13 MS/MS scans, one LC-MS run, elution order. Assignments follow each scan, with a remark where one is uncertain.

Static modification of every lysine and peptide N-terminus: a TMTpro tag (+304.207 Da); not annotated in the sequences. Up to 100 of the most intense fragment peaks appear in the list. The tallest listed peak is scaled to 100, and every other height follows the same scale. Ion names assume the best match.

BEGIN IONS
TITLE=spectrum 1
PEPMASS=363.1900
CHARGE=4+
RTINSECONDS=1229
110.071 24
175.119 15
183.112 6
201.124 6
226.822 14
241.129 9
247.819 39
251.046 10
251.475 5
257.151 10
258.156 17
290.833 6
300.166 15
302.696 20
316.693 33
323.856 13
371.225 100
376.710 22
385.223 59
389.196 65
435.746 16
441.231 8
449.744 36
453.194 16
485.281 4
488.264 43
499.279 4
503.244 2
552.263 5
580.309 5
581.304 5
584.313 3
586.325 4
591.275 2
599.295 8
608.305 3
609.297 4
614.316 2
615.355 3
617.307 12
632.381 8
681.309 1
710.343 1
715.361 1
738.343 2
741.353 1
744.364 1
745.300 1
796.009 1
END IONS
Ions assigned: 175.119 is y1 +R, 453.194 is y3 +M[Oxidation]M, 552.263 is y4 +V, 681.309 is y5 +E, 632.381 is b3 +RGN, 316.693 is b3++, 385.223 is b4++ +H, 257.151 is b4+++, 449.744 is b5++ +E, 300.166 is b5+++, 499.279 is b6++ +V, 389.196 is y3-CH4SO, 488.264 is y4-CH4SO, 617.307 is y5-CH4SO, 615.355 is b3-NH3, 376.710 is b4-NH3++, 441.231 is b5-NH3++, 110.071 is imm. H
Interpretation: RGNHEVM[Oxidation]MR
Conf.: about even
Could also be: RGNHEVMM[Oxidation]R, about even

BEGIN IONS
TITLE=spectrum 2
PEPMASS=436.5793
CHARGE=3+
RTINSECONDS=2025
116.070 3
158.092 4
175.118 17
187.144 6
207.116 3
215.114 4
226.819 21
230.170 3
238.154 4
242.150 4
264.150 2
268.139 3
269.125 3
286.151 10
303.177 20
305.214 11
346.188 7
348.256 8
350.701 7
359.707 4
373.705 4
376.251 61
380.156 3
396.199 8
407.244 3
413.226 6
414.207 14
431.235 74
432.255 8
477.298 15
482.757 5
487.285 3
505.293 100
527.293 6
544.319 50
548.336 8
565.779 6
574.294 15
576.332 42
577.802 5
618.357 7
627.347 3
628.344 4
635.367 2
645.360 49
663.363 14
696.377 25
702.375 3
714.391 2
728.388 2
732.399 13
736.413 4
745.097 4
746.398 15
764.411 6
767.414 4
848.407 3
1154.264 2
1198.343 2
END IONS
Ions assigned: 175.118 is y1 +R, 303.177 is y2 +Q, 431.235 is y3 +Q, 544.319 is y4 +L, 732.399 is y6 +ST, 376.251 is b1 +A, 505.293 is b2 +E, 576.332 is b3 +A, 663.363 is b4 +S, 764.411 is b5 +T, 158.092 is y1-NH3, 286.151 is y2-NH3, 413.226 is y3-H2O, 414.207 is y3-NH3, 527.293 is y4-NH3, 264.150 is y4-NH3++, 628.344 is y5-NH3, 714.391 is y6-H2O, 487.285 is b2-H2O, 746.398 is b5-H2O, 348.256 is a1, 477.298 is a2, 548.336 is a3, 635.367 is a4, 736.413 is a5, 242.150 is int LQ, 305.214 is whole tag
Interpretation: AEASTLQQR
Conf.: almost certain
PTMs: only the fixed ones

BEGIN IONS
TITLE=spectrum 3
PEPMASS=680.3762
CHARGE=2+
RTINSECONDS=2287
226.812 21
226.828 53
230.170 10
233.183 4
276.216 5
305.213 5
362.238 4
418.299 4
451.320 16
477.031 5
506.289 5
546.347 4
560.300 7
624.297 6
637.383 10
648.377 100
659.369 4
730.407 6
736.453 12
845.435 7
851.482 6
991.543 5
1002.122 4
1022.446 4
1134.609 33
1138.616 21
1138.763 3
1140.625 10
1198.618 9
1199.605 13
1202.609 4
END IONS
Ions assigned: 451.320 is y1 +K, 637.383 is y3 +AD, 736.453 is y4 +V, 851.482 is y5 +D, 362.238 is b1 +G, 624.297 is b3 +M[Oxidation]D, 560.300 is b3-CH4SO, 659.369 is b4-CH4SO, 730.407 is b5-CH4SO, 845.435 is b6-CH4SO, 648.377 is parent-CH4SO++, 305.213 is whole tag
Interpretation: GM[Oxidation]DVADK
Conf.: highly likely
PTMs: oxidation on M2

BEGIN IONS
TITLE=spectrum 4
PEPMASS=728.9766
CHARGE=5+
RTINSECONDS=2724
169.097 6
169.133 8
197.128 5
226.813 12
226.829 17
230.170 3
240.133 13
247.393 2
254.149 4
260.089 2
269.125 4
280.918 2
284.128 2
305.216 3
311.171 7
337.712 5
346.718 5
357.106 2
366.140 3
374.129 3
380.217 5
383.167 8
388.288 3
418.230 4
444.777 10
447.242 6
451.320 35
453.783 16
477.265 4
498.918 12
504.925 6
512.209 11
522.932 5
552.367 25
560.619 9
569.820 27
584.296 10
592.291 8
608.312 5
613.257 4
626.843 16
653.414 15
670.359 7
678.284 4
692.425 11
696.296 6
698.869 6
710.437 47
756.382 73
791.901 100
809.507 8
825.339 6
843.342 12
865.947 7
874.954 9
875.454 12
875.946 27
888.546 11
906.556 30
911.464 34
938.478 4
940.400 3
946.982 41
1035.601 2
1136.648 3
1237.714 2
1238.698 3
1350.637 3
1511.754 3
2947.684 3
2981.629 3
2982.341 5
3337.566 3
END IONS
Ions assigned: 451.320 is y1 +K, 552.367 is y2 +T, 653.414 is y3 +T, 710.437 is y4 +G, 809.507 is y5 +V, 906.556 is y6 +P, 453.783 is y6++, 1035.601 is y7 +E, 1136.648 is y8 +T, 874.954 is y14++, 477.265 is b2 +GD, 592.291 is b3 +D, 569.820 is b5++ +NK, 626.843 is b6++ +N, 670.359 is b7++ +S, 698.869 is b8++ +G, 1511.754 is b9 +D, 756.382 is b9++, 791.901 is b10++ +A, 875.946 is b12++ +PA, 911.464 is b13++ +A, 946.982 is b14++ +A, 692.425 is y4-H2O, 346.718 is y4-H2O++, 888.546 is y6-H2O, 444.777 is y6-H2O++, 865.947 is y14-H2O++, 938.478 is b14-NH3++, 169.097 is int AP, 169.133 is int PV-CO, 197.128 is int PV, 240.133 is int APA, 254.149 is int PVG, 260.089 is int SGD, 269.125 is int PGN, 311.171 is int APAA, 374.129 is int NSGD, 383.167 is int PGNN, 512.209 is int PGNNE, 613.257 is int PGNNET, 305.216 is whole tag, 875.454 is y14++ isotope
Interpretation: GDDNKNSGDAPAAAPGNNETTEPVGTTK
Conf.: almost certain
PTMs: only the fixed ones

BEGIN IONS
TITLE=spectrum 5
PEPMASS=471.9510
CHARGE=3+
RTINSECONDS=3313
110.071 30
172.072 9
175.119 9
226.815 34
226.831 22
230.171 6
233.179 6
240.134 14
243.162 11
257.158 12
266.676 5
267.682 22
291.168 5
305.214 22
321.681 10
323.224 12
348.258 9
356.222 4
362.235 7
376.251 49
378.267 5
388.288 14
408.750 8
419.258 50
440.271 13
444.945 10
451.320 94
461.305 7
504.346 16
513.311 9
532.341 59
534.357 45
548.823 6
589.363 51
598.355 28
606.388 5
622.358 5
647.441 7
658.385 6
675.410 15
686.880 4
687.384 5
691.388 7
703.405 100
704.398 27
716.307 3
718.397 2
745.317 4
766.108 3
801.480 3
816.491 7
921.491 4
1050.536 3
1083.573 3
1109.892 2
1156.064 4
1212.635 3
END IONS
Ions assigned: 451.320 is y1 +K, 598.355 is y2 +M[Oxidation], 356.222 is y3++ +L, 362.235 is b1 +G, 419.258 is b2 +G, 532.341 is b3 +L, 589.363 is b4 +G, 703.405 is b5 +N, 816.491 is b6 +L, 534.357 is y2-CH4SO, 291.168 is y2-NH3++, 647.441 is y3-CH4SO, 504.346 is a3, 675.410 is a5, 172.072 is int GN, 305.214 is whole tag
Interpretation: GGLGNLM[Oxidation]K
Conf.: almost certain
PTMs: oxidation on M7

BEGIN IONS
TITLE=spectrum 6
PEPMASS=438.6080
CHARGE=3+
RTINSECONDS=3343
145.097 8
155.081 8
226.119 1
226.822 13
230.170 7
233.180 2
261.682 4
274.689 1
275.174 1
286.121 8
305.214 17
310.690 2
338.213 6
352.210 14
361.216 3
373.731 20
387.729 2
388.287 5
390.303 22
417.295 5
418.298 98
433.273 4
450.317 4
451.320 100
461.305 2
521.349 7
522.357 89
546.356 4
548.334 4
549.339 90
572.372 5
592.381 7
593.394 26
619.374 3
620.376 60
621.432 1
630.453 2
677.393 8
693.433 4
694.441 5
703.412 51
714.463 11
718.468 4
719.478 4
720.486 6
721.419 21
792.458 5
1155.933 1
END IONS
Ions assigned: 451.320 is y1 +K, 522.357 is y2 +A, 261.682 is y2++, 593.394 is y3 +A, 694.441 is y4 +T, 418.298 is b1 +I, 549.339 is b2 +M, 620.376 is b3 +A, 721.419 is b4 +T, 792.458 is b5 +A, 703.412 is b4-H2O, 390.303 is a1, 521.349 is a2, 592.381 is a3, 693.433 is a4, 305.214 is whole tag
Interpretation: IMATAAK
Conf.: almost certain
PTMs: only the fixed ones

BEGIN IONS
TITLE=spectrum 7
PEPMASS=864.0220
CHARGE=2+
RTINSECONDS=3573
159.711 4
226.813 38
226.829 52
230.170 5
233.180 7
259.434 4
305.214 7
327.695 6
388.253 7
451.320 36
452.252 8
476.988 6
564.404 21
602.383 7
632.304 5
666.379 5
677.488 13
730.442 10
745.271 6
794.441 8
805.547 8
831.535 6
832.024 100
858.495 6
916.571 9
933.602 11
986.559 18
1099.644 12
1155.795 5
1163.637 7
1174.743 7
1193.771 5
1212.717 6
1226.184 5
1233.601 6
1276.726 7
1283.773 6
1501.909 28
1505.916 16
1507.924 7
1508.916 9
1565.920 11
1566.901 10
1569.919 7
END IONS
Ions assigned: 451.320 is y1 +K, 564.404 is y2 +I, 677.488 is y3 +I, 805.547 is y4 +Q, 933.602 is y5 +Q, 1174.743 is y7 +LQ, 452.252 is b1 +M[Oxidation], 666.379 is b3 +TL, 794.441 is b4 +Q, 1163.637 is b7 +QQI, 1276.726 is b8 +I, 916.571 is y5-NH3, 602.383 is b3-CH4SO, 730.442 is b4-CH4SO, 858.495 is b5-CH4SO, 986.559 is b6-CH4SO, 1099.644 is b7-CH4SO, 832.024 is parent-CH4SO++, 305.214 is whole tag
Interpretation: M[Oxidation]TLQQQIIK
Conf.: almost certain
PTMs: oxidation on M1

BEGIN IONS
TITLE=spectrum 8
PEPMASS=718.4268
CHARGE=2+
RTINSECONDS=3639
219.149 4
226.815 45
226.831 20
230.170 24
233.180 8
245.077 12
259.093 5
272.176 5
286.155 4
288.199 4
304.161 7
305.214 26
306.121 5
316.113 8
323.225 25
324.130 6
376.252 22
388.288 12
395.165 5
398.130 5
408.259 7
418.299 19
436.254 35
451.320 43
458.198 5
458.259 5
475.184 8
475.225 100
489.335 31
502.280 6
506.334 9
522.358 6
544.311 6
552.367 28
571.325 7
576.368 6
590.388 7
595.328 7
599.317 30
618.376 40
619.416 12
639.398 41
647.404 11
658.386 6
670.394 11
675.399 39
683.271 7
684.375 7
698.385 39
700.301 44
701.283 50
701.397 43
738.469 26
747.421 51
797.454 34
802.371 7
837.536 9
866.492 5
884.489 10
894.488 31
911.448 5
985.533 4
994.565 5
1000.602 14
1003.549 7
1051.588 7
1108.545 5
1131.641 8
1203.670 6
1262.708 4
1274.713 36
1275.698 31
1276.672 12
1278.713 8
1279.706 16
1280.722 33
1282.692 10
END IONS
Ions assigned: 451.320 is y1 +K, 552.367 is y2 +T, 639.398 is y3 +S, 738.469 is y4 +V, 837.536 is y5 +V, 1000.602 is y6 +Y, 436.254 is b1 +M, 599.317 is b2 +Y, 698.385 is b3 +V, 797.454 is b4 +V, 884.489 is b5 +S, 985.533 is b6 +T, 408.259 is a1, 571.325 is a2, 670.394 is a3, 305.214 is whole tag
Interpretation: MYVVSTK
Conf.: almost certain
PTMs: only the fixed ones

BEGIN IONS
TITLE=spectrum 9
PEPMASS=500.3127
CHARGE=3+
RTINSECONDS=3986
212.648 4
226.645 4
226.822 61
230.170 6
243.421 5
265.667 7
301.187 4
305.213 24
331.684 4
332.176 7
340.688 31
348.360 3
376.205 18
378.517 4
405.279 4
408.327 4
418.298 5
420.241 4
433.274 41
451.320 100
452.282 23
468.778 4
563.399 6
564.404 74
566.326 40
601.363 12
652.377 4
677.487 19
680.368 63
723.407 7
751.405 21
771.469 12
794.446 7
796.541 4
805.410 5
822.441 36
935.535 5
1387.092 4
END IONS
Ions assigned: 451.320 is y1 +K, 564.404 is y2 +I, 677.487 is y3 +I, 452.282 is b1 +F, 566.326 is b2 +N, 680.368 is b3 +N, 751.405 is b4 +A, 822.441 is b5 +A, 935.535 is b6 +I, 805.410 is b5-NH3, 652.377 is a3, 723.407 is a4, 794.446 is a5, 305.213 is whole tag
Interpretation: FNNAAIIK
Conf.: almost certain
PTMs: only the fixed ones

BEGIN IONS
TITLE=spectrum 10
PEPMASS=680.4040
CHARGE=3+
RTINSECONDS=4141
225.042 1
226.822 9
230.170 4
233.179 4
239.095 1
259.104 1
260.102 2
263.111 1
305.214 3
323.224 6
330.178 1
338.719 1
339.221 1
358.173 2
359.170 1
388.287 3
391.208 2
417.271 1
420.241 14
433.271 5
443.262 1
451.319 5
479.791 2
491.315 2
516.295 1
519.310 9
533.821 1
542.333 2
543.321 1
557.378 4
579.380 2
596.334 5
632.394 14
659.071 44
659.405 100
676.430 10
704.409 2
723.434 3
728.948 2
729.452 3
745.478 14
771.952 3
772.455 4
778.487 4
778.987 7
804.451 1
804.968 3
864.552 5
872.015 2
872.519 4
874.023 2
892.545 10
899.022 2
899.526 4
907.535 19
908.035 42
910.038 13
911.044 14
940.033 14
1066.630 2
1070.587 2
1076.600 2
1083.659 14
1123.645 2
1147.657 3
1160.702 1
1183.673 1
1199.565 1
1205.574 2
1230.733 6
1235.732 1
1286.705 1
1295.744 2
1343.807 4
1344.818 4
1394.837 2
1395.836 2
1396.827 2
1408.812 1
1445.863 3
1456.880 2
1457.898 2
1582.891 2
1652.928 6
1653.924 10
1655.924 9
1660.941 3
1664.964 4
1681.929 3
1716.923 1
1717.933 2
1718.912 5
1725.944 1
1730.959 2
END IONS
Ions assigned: 451.319 is y1 +K, 579.380 is y2 +Q, 676.430 is y3 +P, 338.719 is y3++, 1147.657 is y7, 704.409 is y9++ +LF, 420.241 is b1 +D, 519.310 is b2 +V, 632.394 is b3 +I, 745.478 is b4 +L, 892.545 is b5 +F, 659.405 is y3-NH3, 1083.659 is y7-CH4SO, 1230.733 is y8-CH4SO, 1343.807 is y9-CH4SO, 1396.827 is b10-CH4SO, 491.315 is a2, 864.552 is a5, 659.071 is parent-CH4SO+++, 305.214 is whole tag, 1344.818 is y9-CH4SO isotope
Interpretation: DVILFPAM[Oxidation]RPQK
Conf.: almost certain
PTMs: oxidation on M8

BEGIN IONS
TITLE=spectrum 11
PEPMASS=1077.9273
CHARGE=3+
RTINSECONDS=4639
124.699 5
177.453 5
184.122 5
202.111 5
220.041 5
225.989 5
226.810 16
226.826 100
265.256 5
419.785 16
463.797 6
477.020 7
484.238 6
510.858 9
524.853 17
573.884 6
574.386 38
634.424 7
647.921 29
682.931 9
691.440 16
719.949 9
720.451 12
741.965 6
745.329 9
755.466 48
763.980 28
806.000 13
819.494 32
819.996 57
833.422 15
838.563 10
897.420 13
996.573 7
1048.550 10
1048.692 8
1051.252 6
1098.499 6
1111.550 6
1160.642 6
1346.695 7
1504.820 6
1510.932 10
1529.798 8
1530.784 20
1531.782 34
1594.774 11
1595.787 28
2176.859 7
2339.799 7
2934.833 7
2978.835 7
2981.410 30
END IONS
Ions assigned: 897.420 is y8, 1111.550 is y10 +TI, 1594.774 is y15, 838.563 is b2 +TK, 419.785 is b2++, 1048.692 is b4 +PI, 524.853 is b4++, 574.386 is b5++ +V, 647.921 is b6++ +F, 691.440 is b7++ +S, 719.949 is b8++ +G, 755.466 is b9++ +A, 819.494 is b10++ +Q, 833.422 is y8-CH4SO, 1160.642 is y11-CH4SO, 1346.695 is y13-CH4SO, 1530.784 is y15-CH4SO, 682.931 is b7-NH3++, 484.238 is int PSGEL, 720.451 is b8++ isotope, 819.996 is b10++ isotope, 1531.782 is y15-CH4SO isotope
Interpretation: TKPIVFSGAQPSGELTIGNYM[Oxidation]GALR
Conf.: highly likely
PTMs: oxidation on M21

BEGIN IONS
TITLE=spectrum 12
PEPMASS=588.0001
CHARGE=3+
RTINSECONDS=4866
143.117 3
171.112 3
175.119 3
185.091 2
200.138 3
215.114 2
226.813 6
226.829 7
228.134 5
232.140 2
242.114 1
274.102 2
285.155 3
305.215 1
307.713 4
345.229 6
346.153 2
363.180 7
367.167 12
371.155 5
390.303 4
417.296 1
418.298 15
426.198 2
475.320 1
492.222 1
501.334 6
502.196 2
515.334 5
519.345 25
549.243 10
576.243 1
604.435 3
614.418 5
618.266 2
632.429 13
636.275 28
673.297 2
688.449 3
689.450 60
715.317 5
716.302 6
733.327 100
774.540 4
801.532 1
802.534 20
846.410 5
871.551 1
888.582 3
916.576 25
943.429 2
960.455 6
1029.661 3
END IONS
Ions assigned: 175.119 is y1 +R, 232.140 is y2 +G, 363.180 is y3 +M, 492.222 is y4 +E, 549.243 is y5 +G, 636.275 is y6 +S, 733.327 is y7 +P, 367.167 is y7++, 846.410 is y8 +L, 960.455 is y9 +N, 418.298 is b1 +I, 519.345 is b2 +T, 632.429 is b3 +I, 689.450 is b4 +G, 802.534 is b5 +L, 916.576 is b6 +N, 1029.661 is b7 +L, 215.114 is y2-NH3, 346.153 is y3-NH3, 618.266 is y6-H2O, 715.317 is y7-H2O, 716.302 is y7-NH3, 943.429 is y9-NH3, 501.334 is b2-H2O, 614.418 is b3-H2O, 390.303 is a1, 604.435 is a3, 774.540 is a5, 888.582 is a6, 143.117 is int IG-CO, 171.112 is int IG, 185.091 is int PS, 200.138 is int LN-CO, 228.134 is int LN, 242.114 is int PSG, 274.102 is int SGE, 285.155 is int GLN, 371.155 is int PSGE, 502.196 is int PSGEM, 305.215 is whole tag
Interpretation: ITIGLNLPSGEMGR
Conf.: almost certain
PTMs: only the fixed ones

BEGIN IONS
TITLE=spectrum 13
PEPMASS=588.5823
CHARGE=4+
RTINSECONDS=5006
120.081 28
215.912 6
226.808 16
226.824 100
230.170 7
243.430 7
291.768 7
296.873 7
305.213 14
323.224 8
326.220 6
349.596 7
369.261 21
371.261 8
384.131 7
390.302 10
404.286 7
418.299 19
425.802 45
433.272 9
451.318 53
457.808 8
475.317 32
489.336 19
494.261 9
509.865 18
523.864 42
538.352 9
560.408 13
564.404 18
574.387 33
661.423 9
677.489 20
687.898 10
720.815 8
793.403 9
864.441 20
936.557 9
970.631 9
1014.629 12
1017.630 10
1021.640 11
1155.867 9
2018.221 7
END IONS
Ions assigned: 451.318 is y1 +K, 564.404 is y2 +L, 677.489 is y3 +I, 305.213 is y5+++ +HV, 970.631 is y6 +G, 687.898 is y10++, 433.272 is b1 +Q, 793.403 is b5, 864.441 is b6 +A
Interpretation: QGTDSALAMAMGHVILK
Conf.: almost certain
PTMs: only the fixed ones

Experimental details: The proteins underwent trypsin digestion. Note that the instrument was Orbitrap Fusion Lumos.